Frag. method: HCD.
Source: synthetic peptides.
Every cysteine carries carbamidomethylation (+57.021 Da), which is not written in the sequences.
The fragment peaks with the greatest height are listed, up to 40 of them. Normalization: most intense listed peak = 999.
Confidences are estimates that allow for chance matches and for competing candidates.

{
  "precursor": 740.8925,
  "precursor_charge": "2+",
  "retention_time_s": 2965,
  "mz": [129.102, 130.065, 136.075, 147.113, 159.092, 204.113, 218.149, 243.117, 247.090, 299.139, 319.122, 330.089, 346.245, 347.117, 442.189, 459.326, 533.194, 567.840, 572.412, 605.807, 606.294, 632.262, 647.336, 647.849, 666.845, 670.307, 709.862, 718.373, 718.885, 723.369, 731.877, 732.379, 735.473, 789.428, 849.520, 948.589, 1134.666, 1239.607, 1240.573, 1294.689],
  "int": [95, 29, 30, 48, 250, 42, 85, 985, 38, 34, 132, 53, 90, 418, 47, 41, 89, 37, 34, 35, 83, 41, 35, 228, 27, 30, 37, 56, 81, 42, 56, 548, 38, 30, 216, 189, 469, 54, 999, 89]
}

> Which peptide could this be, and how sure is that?
WCWVNYLLKAK [0.99]

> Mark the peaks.
y(1)-H2O = 129.102 | imm(Y) = 136.075 | y(1) = 147.113 | imm(W) = 159.092 | y(2) = 218.149 | a(2) = 319.122 | y(3) = 346.245 | b(2) = 347.117 | y(4) = 459.326 | b(3) = 533.194 | y(9)^2+ = 567.840 | y(5) = 572.412 | b(4) = 632.262 | y(10)^2+ = 647.849 | parent-H2O^2+ = 731.877 | parent-NH3^2+ = 732.379 | y(6) = 735.473 | y(7) = 849.520 | y(8) = 948.589 | y(9) = 1134.666 | y(10) = 1294.689

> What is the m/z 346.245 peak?
Identity of m/z 346.245: y(3) - the last 3 residues (KAK), charge 1+.